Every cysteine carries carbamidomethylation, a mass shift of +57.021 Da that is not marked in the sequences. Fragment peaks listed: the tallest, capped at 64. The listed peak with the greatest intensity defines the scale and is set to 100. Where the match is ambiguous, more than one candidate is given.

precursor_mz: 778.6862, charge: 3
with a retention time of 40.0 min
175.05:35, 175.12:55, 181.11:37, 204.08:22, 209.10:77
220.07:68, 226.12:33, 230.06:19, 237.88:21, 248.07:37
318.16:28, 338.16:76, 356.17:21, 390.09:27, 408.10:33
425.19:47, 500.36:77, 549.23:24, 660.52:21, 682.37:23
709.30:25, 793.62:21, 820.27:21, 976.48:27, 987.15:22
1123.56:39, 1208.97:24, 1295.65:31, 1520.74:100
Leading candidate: CSCAPTHPQTAFCNSDLVIR (90%)
Modifications: only the fixed ones
Calculated mass: 2333.0351 Da
Cleavages seen: 8 of 19
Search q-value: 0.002
Protein match: Metalloproteinase inhibitor 1 (Timp1, P30120)
Neutral mass: 2333.037 Da
Peptide ends: one end was not made by the enzyme
Fragment assignments: [(175.12, "y1"), (220.07, "a2"), (226.12, "internal PQ"), (230.06, "b2-H2O"), (248.07, "b2"), (390.09, "b3-H2O"), (408.10, "b3"), (500.36, "y4"), (976.48, "y8"), (1123.56, "y9"), (1295.65, "y11"), (1520.74, "y13")]

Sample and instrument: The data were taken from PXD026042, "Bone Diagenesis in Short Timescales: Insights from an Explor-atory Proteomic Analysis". Species sampled: Rattus rattus. Recorded for this sample: material: limb bone; extract: acid-insoluble guanidine hydrochloride extract. Proteins were cut into peptides with trypsin. The peptides were measured on Q Exactive HF.